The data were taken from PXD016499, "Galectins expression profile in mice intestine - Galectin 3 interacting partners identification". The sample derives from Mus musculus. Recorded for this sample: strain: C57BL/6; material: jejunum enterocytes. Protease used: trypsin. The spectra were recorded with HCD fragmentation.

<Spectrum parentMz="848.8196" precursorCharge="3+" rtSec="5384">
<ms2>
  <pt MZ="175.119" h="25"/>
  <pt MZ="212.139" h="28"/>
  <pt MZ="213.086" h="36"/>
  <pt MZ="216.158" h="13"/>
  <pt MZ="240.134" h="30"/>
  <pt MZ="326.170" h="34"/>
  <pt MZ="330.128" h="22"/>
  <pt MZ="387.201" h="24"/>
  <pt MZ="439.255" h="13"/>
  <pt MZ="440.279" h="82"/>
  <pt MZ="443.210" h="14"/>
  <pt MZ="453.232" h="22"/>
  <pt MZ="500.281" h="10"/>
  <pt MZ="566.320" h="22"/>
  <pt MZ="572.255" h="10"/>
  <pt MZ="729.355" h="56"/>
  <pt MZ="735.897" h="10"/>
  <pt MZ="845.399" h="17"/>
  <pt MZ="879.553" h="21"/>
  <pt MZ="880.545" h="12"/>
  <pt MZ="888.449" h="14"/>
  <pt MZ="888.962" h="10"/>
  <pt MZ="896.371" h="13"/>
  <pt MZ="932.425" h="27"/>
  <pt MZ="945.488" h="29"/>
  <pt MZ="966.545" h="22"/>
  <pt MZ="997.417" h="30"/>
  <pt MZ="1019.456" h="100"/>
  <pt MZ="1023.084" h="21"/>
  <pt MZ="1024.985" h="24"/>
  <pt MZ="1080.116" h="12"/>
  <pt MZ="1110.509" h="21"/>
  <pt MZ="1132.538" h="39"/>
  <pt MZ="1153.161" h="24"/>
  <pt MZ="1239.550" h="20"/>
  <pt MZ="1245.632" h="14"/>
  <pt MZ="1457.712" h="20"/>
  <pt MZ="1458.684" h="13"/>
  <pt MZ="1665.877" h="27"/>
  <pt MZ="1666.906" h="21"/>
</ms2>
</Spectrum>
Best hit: (+26)-NVFIIGATNRPDIIDPAILRPGR
Conf.: tentative, 40%
Other candidates: something else, tentative, 60%
Precursor neutral mass: 2543.437 Da
Peak identities: 175.119: y1; 212.139: a2; 240.134: b2; 326.170: PDI internal; 387.201: b3; 439.255: PDII internal; 440.279: y8 2+; 500.281: b4; 879.553: y8; 966.545: y18 2+; 1023.084: y19 2+; 1153.161: y21 2+; 1665.877: b15